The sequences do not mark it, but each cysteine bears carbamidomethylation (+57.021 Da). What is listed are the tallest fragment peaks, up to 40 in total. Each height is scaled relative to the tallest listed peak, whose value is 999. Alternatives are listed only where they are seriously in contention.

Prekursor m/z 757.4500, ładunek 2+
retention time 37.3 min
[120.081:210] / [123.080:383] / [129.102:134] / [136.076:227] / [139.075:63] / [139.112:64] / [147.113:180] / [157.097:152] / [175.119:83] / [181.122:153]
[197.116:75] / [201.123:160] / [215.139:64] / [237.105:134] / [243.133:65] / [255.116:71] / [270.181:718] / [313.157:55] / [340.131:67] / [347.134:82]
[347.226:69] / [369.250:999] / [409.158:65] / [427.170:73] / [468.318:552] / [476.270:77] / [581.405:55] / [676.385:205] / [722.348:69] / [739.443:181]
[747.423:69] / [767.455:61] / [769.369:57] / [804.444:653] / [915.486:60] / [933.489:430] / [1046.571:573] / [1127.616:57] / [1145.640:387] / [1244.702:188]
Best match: [+43.0058]-LIVVLEGASLETVK (0.90)
Monoisotopic mass: 1512.8763 Da | From protein: Ribosomal RNA small subunit methyltransferase NEP1 (EMG1, Q92979) | Residues: 43-56
Identified fragments:
147.113  y1
347.226  y3
476.270  y4
676.385  y6
747.423  y7
804.444  y8
933.489  y9
1046.571  y10
1145.640  y11
1244.702  y12
157.097  b1
270.181  b2
369.250  b3
468.318  b4
581.405  b5
767.455  b7
915.486  y9-18
1127.616  y11-18
129.102  a1
201.123  int. SL
215.139  int. LE-28
243.133  int. LE

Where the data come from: Organism: Homo sapiens. The sample: run type: fraction series; strain: HEK293; material: cells; fraction: 05. Digestion enzyme: trypsin. Fragmentation method: HCD.